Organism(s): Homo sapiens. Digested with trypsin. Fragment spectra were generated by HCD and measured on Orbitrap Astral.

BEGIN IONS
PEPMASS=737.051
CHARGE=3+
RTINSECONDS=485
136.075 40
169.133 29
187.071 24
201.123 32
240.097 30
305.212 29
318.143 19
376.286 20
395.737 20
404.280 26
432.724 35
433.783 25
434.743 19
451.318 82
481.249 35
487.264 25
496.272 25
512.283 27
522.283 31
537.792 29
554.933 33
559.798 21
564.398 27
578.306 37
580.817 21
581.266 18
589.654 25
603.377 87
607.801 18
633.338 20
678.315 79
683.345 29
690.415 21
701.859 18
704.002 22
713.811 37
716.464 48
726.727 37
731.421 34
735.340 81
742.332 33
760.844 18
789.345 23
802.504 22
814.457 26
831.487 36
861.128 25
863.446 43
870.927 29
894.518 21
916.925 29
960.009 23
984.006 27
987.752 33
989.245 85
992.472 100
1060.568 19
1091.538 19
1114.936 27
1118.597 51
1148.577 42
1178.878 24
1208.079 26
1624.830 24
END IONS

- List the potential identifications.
  [TMTpro]-VAQLDTEGVGSLGPGYEGR
Conf.: 0.99

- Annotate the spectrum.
  992.47 is y10; 603.38 is b3; 735.34 is y7; 678.32 is y6; 1118.60 is b8; 716.46 is b4; 1148.58 is y12; 136.08 is immonium Y; 831.49 is b5; 305.21 is intact tag; 404.28 is b1; 814.46 is b5-NH3; 376.29 is a1; 1091.54 is y11; 318.14 is internal PGY; 581.27 is y5

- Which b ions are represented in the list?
  b1, b3, b4, b5 and b8.

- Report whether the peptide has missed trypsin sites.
  Missed cleavages: none.